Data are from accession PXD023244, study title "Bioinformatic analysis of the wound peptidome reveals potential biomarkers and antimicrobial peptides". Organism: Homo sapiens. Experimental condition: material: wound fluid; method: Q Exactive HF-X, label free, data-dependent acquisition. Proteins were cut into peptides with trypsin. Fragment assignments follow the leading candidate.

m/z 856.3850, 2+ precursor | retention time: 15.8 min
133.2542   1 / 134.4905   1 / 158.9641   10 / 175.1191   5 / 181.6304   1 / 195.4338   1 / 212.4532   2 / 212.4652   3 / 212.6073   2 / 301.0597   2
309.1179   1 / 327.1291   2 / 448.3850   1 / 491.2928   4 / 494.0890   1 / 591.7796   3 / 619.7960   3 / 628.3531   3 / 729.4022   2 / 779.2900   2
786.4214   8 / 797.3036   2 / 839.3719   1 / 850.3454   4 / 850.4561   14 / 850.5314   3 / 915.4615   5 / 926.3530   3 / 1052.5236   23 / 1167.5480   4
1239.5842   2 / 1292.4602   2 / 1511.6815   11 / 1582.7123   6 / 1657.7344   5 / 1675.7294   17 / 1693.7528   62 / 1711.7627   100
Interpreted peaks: 175.1191: y1; 491.2928: y4; 628.3531: y5; 729.4022: y6; 786.4214: y7; 915.4615: y8; 1052.5236: y9; 1167.5480: y10; 619.7960: y11++; 1511.6815: y14; 1582.7123: y15; 797.3036: b8; 926.3530: b9; 327.1291: b4-H2O; 779.2900: b8-H2O; 1711.7627: parent
Assignment: EAGSEADHEGTHSTKR
Confidence in the match: confident
Also possible: none
PTMs: none | Formula: C67H106N24O29 | Monoisotopic mass: 1710.7558 Da | Precursor error: -0.2 ppm | Intensity explained: 57% | Backbone bonds with an ion: 11 of 15 | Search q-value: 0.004 | Protein match: Fibrinogen alpha chain (FGA, P02671) | Position in protein: 606-621 | Organism: Homo sapiens | Termini: one end was not made by the enzyme